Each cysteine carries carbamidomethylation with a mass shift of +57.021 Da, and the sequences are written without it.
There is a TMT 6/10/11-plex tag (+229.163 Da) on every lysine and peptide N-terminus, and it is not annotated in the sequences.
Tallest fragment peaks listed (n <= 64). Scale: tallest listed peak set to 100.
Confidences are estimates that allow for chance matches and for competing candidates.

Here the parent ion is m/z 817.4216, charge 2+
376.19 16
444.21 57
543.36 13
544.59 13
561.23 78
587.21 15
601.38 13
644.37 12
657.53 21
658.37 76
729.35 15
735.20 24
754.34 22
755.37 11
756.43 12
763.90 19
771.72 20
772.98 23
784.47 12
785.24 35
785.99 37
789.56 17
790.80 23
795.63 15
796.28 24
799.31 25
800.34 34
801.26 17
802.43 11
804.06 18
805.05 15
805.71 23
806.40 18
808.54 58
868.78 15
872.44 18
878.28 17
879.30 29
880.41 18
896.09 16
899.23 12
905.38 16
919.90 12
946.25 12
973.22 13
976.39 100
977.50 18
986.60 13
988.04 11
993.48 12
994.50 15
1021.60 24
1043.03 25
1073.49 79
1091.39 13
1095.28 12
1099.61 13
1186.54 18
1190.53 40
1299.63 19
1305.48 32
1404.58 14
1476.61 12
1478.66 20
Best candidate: VDVDATQDLICR [99%]
PTMs: only the fixed ones
Molecular formula: C65[13C]4H117N18[15N]O24S
Error: -3.5 ppm
Explained intensity: 42%
Backbone bonds with an ion: 8 of 11
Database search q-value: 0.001
Protein match: Transforming growth factor beta activator LRRC32 (LRRC32, Q14392)
Protein positions: 590-601
Taxon: Homo sapiens
Order not fixed by the main ion series: T6-D8, C11-R12
Ion assignments: 444.21 b2; 543.36 b3; 561.23 y4; 658.37 b4; 729.35 b5; 808.54 p-H2O²⁺; 905.38 y7; 976.39 y8; 977.50 y8 13C; 1073.49 b8; 1091.39 y9; 1186.54 b9; 1190.53 y10; 1299.63 b10; 1305.48 y11

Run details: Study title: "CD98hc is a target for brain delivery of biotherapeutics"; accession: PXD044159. This sample is of Homo sapiens origin. Brain capillaries lysed in DDM buffer, sonicated, reduced/alkylated, TCA-precipitated, LysC/trypsin digested, TMT 10-plex labelled, pooled, high-pH reversed-phase fractionated into 8 fractions; LC-MS2/MS3 on Orbitrap Fusion. Protease used: trypsin. Instrument: Orbitrap Fusion, CID. Fragment masses are of low resolution, good to about 0.5 m/z.